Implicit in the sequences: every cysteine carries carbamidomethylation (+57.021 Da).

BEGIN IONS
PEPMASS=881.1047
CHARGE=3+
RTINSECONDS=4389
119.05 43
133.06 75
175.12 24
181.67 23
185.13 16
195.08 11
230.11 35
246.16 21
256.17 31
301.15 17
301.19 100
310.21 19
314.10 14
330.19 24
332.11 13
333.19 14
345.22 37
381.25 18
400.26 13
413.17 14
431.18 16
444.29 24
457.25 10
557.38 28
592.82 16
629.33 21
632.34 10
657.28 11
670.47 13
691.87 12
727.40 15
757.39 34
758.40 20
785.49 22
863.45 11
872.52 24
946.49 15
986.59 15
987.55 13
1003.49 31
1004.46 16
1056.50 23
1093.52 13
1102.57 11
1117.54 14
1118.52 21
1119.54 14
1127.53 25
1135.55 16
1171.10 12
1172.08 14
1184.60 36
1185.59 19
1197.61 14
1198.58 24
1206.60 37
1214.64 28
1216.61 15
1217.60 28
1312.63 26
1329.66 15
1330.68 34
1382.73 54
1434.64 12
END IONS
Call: TQAATRPTNDAGQDGGNNSDILVVAR
Confidence: 99%
Other candidates: none
Theoretical neutral mass: 2640.2852 Da | Matched intensity: 34% | Protein match: Biotin synthase (bioB, P9WPQ7) | Location: 2-27
Fragment assignments:
y1 175.12
b2 230.11
y2 246.16
b3 301.15
y3 345.22
y4 444.29
y5 557.38
b6 629.33
y6 670.47
y7 785.49
y8 872.52
b10 1056.50
b11 1127.53
y22^2 1135.55
y23^2 1171.10
y12-NH3 1197.61
b24^2 1198.58
y24^2 1206.60
y12 1214.64
b13 1312.63
y13 1329.66

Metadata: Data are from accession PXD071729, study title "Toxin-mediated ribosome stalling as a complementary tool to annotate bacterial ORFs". The sample originates from Mycobacterium tuberculosis H37Rv. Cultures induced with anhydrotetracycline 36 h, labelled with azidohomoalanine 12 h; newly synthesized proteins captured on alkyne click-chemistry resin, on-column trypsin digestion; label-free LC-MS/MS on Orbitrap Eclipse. For digestion, trypsin was used. Analysis was carried out on Orbitrap Eclipse.